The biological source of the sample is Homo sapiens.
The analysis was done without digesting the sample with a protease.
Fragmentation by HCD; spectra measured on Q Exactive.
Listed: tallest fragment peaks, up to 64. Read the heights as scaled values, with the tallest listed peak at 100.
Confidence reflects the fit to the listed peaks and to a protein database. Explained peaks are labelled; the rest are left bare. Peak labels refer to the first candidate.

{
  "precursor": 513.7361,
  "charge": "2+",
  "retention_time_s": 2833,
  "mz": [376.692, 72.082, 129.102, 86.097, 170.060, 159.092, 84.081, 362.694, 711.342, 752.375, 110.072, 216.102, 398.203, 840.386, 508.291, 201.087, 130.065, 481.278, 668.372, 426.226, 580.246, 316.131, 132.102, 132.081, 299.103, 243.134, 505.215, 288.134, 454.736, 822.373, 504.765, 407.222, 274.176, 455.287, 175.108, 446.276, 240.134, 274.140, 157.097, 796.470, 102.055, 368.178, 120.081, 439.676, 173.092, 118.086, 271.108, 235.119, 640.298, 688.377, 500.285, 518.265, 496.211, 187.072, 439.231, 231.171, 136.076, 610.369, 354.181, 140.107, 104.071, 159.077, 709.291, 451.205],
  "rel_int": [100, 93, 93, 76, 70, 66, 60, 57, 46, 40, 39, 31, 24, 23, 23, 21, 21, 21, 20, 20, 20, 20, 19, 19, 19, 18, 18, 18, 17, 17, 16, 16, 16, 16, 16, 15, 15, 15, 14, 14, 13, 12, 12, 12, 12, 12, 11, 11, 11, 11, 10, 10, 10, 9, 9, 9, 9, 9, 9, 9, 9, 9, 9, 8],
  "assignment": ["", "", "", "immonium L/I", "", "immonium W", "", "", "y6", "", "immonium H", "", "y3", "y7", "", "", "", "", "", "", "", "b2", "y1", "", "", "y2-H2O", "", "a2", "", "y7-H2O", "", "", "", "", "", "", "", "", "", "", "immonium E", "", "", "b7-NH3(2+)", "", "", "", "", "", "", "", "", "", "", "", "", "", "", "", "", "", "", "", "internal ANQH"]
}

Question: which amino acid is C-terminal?
L/I, that is, leucine or isoleucine.

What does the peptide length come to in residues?
8 residues long.

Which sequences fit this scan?
WEANQHEL - secure
Another precursor seems to contribute: KEM(+15.99)LPHVGV (2+), giving y1 (118.086), y2 (175.108), y3 (274.176), y5 (508.291), b4 (518.265), b6 (752.375)